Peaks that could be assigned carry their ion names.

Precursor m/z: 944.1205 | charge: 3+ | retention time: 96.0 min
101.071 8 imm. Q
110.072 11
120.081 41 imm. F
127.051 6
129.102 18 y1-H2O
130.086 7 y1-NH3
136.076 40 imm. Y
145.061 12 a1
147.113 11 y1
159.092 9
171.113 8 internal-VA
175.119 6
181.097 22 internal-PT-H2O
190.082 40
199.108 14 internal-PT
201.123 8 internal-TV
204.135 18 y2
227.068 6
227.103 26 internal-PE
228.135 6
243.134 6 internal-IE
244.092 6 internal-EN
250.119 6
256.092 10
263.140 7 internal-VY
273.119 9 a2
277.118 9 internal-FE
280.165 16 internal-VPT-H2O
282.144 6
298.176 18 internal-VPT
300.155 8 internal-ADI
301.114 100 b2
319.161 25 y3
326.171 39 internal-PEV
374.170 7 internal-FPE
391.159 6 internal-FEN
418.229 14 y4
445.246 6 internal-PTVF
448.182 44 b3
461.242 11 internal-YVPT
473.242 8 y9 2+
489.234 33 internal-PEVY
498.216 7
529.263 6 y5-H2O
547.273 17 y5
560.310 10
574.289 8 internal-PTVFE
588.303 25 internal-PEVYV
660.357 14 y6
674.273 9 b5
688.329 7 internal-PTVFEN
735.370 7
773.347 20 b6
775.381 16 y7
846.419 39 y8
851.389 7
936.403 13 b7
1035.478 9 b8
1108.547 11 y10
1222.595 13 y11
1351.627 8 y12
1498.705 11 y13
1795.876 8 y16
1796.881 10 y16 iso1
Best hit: (cam)-DQFPEVYVPTVFENYVADIEVDGK - medium

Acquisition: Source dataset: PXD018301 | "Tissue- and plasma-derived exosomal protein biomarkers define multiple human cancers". Species listed for the study: Homo sapiens and Mus musculus. The proteins were cleaved with trypsin. Which fragmentation method? HCD.